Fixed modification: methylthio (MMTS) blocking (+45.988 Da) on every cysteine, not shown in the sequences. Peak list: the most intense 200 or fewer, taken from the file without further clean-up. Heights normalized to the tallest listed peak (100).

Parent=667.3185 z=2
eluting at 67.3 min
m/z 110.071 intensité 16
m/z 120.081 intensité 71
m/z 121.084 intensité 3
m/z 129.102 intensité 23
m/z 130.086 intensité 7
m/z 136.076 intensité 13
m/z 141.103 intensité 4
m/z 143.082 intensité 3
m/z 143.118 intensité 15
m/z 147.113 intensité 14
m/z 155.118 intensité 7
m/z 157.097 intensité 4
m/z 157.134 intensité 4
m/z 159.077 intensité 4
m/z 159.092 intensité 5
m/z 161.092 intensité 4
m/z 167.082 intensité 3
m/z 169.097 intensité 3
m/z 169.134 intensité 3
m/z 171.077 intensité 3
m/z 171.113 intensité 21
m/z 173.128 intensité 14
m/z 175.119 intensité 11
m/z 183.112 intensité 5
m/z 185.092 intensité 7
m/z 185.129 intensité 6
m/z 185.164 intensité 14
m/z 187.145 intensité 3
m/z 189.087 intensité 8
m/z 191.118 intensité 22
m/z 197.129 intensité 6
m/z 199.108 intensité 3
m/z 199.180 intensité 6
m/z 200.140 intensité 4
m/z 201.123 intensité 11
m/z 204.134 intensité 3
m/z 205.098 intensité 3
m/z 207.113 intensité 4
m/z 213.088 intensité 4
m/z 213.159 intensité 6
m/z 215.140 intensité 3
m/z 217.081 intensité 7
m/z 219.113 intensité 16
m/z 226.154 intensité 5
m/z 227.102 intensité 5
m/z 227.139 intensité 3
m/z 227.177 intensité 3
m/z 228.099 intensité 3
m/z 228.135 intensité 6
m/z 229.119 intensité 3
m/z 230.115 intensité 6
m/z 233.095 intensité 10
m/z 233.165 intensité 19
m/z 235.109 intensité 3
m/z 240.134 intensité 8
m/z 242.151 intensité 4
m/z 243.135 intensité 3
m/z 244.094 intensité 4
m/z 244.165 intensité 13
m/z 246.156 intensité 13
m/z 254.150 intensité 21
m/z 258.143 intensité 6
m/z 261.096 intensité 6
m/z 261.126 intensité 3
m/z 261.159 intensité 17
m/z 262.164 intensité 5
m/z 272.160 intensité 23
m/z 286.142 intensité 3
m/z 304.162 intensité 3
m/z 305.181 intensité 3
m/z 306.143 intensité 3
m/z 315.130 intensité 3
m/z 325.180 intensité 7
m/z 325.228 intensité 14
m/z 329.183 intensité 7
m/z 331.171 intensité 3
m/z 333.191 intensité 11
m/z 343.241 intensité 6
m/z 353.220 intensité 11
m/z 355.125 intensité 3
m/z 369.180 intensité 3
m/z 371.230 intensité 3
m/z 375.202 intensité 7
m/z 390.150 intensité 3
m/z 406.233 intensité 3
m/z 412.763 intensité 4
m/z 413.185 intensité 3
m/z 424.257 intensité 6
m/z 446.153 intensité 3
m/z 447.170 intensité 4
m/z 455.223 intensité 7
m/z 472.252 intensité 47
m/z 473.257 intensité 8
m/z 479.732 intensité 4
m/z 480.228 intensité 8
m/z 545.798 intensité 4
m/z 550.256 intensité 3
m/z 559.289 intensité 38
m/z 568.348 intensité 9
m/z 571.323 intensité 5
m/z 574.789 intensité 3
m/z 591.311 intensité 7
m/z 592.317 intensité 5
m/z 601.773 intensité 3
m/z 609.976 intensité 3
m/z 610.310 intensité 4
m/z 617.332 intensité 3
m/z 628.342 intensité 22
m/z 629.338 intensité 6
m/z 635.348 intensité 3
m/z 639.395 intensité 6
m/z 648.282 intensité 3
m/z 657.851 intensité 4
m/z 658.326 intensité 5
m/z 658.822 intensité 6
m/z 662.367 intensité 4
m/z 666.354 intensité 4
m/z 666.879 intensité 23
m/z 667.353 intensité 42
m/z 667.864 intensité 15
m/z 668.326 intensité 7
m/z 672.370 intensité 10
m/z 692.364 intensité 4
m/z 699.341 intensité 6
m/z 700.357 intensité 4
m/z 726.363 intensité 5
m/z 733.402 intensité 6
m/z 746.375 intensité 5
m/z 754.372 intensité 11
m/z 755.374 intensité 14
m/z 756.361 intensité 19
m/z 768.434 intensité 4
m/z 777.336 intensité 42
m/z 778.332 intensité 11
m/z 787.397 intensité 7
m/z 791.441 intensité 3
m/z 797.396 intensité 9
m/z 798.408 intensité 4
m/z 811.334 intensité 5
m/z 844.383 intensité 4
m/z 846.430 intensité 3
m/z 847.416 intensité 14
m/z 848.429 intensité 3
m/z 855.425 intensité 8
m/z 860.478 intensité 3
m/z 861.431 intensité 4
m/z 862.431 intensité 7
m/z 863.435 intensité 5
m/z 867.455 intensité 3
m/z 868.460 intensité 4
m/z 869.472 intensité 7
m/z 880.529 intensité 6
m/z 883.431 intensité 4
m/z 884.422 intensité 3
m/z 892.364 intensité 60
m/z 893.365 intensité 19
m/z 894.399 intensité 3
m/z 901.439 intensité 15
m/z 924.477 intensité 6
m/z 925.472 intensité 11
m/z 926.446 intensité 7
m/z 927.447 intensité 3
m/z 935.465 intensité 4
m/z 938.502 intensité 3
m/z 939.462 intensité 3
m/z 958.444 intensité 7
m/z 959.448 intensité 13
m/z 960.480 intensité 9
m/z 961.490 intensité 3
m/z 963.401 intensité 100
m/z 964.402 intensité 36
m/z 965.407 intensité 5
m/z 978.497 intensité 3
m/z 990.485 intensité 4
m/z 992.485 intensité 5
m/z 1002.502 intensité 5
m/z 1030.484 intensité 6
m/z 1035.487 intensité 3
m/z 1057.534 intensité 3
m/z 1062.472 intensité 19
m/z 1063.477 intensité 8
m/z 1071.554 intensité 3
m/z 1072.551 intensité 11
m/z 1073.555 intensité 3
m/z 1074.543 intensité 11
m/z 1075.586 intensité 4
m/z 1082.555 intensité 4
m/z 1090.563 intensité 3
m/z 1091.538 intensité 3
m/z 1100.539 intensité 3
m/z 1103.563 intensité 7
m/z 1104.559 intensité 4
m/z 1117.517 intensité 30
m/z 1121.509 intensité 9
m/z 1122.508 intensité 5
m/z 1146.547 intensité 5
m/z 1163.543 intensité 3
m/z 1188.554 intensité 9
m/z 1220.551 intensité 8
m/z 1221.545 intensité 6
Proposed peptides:
1. LGTVADCGVPEAR (prob. 0.99)
Modified residues: only the fixed ones
Mass error: +4.4 ppm
Intensity explained: 32%
Backbone bonds with an ion: 12 of 12
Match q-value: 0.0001
Protein's organism: Rattus norvegicus
Stretches of unproven order: none
Peak identities:
y9 963.401
y8 892.364
y4 472.252
y7 777.336
y9 13C 964.402
b3 272.160
y6 628.342
b2 171.113
b3-H2O 254.150
y8 13C 893.365
y10 1062.472
a2 143.118
a3 244.165
y2 246.156
y1 175.119
b4-H2O 353.220
y12 1220.551
GTV-H2O internal 240.134
y10 13C 1063.477
y4 13C 473.257
y4-NH3 455.223
GTVA internal 329.183
y3 375.202
y12 13C 1221.545
b5-H2O 424.257
GTV internal 258.143
y9 13C2 965.407
y5 571.323
VAD internal 286.142
b4 371.230
y12-H2O^2+ 601.773
Probably mixed in: EMFGLYGQTTGK, 2+, precursor 666.32. Ions: y1 147.113, y2 204.134, y3 305.181, y4 406.233, y6 591.311, y7 754.372, y8 867.455, y9 924.477, y10 1071.554

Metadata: Species sampled: Rattus norvegicus. Sample details: strain: BXH6 recombinant inbred; material: liver; genotype: Tuft1 nonsense mutant. Enzyme: trypsin. Instrument used: Orbitrap Exploris 480. Fragmentation used: HCD.